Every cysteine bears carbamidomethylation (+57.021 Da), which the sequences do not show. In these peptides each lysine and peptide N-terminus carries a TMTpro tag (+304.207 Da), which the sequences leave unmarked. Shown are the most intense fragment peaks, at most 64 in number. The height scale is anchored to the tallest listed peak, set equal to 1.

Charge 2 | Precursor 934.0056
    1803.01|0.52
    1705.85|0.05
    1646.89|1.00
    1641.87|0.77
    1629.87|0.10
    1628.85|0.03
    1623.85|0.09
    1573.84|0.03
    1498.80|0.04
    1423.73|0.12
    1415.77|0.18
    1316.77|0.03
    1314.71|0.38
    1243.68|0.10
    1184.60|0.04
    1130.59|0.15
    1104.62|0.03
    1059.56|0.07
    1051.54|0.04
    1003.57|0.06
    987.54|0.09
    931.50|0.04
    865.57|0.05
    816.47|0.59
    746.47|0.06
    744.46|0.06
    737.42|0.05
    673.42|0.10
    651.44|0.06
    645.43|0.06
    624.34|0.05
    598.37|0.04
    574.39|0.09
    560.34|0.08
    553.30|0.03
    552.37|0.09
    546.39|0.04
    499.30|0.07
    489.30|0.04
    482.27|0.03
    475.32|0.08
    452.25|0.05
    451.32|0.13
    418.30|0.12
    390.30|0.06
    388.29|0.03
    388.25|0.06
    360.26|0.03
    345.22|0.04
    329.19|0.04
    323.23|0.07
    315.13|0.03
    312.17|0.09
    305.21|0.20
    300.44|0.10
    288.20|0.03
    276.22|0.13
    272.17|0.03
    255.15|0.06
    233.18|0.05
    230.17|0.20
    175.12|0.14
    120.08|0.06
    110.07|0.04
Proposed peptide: M[+15.9949]TALAQDFAVGLGPR (confidence 0.99)
Modifications: oxidation on M1
Precursor mass error: -1.5 ppm
Share of listed intensity explained: 39%
Bond coverage: 12 of 14
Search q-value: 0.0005
Measured neutral mass: 1865.997 Da
Labelled peaks: y1 = 175.12; y2 = 272.17; y3 = 329.19; y5 = 499.30; y6 = 598.37; y8 = 816.47; y9 = 931.50; y10 = 1059.56; y11 = 1130.59; y12 = 1243.68; y13 = 1314.71; y14 = 1415.77; b1 = 452.25; b2 = 553.30; b3 = 624.34; b4 = 737.42; b7 = 1051.54; y2-NH3 = 255.15; y3-NH3 = 312.17; y5-NH3 = 482.27; b2-CH4SO = 489.30; b3-CH4SO = 560.34; b4-CH4SO = 673.42; b5-CH4SO = 744.46; b7-CH4SO = 987.54; int AQD = 315.13; imm F = 120.08; cleaved tag = 305.21

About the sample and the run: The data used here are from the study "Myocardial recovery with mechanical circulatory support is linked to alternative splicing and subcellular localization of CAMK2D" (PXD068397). Material from Homo sapiens was analysed. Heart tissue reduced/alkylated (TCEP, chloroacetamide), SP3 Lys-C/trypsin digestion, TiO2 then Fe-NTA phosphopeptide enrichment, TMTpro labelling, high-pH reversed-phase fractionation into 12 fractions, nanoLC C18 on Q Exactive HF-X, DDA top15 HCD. The protein sample was treated with trypsin for digestion. Note that the instrument was Q Exactive HF-X. The peak lists were processed by MaxQuant, which moves fragments of known charge to their 1+ m/z.